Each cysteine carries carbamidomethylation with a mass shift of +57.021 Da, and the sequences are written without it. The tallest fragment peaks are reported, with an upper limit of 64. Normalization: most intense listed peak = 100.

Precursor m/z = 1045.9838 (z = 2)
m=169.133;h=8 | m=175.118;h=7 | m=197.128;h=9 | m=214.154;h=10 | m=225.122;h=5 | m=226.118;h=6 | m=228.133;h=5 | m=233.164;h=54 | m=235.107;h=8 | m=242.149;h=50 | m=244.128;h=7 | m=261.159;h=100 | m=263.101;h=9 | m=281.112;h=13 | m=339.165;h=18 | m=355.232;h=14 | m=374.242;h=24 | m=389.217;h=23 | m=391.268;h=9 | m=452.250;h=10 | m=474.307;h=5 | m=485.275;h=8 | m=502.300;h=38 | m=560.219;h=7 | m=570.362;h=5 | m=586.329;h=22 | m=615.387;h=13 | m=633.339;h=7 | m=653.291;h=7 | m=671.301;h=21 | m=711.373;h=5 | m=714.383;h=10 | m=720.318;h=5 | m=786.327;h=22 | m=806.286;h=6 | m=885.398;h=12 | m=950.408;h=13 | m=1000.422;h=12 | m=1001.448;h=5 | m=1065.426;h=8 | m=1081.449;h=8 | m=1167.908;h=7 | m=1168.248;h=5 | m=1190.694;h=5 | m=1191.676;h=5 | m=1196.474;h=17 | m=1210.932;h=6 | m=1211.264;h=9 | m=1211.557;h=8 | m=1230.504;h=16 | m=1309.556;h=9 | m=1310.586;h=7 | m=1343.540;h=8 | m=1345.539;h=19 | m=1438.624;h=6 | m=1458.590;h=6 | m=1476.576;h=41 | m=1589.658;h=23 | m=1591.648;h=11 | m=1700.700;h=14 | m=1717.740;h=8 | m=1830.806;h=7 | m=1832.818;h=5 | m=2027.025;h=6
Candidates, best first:
  LFIQIMDTEDVDKFDFD (confidence 99%)
Chemical formula: C95H139N19O32S | Theoretical neutral mass: 2089.9554 Da | Intensity explained: 64% | Backbone bonds with an ion: 11 of 16 | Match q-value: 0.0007 | Neutral mass: 2089.953 Da | Residues whose order the peaks leave open: L1-F2, T8-E9, K13-D15, F16-D17
Explained peaks:
214.154 internal-IQ-28
233.164 a2
242.149 internal-IQ
244.128 internal-DK
261.159 b2
263.101 y2-18
281.112 y2
355.232 internal-IQI
374.242 b3
389.217 internal-FIQ
474.307 a4
485.275 b4-17
502.300 b4
615.387 b5
653.291 y5-18
671.301 y5
786.327 y6
885.398 y7
1000.422 y8
1230.504 y10
1345.539 y11
1476.576 y12
1589.658 y13
1700.700 y14-17
1830.806 y15

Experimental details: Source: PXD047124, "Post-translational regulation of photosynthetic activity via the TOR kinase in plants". Sample from Nicotiana benthamiana. The sample: material: leaf; treatment: vehicle (DMSO). Protease used: trypsin. MS instrument: Q Exactive | fragmentation: HCD.